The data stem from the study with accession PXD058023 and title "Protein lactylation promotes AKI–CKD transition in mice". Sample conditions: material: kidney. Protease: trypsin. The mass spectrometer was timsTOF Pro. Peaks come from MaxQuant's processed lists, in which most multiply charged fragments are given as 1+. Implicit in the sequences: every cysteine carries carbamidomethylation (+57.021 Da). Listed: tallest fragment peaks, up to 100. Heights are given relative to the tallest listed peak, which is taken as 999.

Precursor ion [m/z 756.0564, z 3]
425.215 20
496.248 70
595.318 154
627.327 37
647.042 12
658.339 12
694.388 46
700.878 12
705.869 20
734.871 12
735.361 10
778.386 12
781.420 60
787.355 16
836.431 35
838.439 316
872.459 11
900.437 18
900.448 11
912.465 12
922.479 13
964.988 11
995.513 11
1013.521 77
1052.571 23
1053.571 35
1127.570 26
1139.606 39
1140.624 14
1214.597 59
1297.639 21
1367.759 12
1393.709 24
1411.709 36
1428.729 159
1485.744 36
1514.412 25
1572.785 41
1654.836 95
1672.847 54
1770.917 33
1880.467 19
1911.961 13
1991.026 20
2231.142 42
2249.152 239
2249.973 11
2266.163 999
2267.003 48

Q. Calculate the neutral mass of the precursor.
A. Taking the proton mass 1.00728 off the m/z and then multiplying by 3 gives 2265.147 Da.

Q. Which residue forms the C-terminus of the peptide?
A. Arginine (R).

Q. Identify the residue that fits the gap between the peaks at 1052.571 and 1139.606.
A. gap=87.035; residue=serine (S); residue mass=87.032

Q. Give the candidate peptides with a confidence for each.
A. IYNCHVLLNSK(+86.04)GSVVASYR
Match confidence: strong
Competing matches: none close

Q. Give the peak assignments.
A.
| m/z | ion |
|---|---|
| 425.215 | y3 |
| 496.248 | y4 |
| 595.318 | y5 |
| 694.388 | y6 |
| 781.420 | y7 |
| 838.439 | y8 |
| 1052.571 | y9 |
| 1139.606 | y10 |
| 627.327 | y11++ |
| 995.513 | y17++ |
| 787.355 | b6 |
| 900.437 | b7 |
| 1013.521 | b8 |
| 1127.570 | b9 |
| 1214.597 | b10 |
| 1428.729 | b11 |
| 1485.744 | b12 |
| 1572.785 | b13 |
| 836.431 | b14++ |
| 1770.917 | b15 |
| 964.988 | b17++ |
| 1411.709 | b11-NH3 |
| 705.869 | b11-H2O++ |
| 734.871 | b12-NH3++ |
| 778.386 | b13-NH3++ |
| 1654.836 | b14-NH3 |
| 1911.961 | b17-NH3 |
| 2266.163 | prec |

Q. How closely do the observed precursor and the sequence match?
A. The m/z calculates to 756.0598, so the error is -4.5 ppm.

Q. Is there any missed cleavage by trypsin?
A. It has none.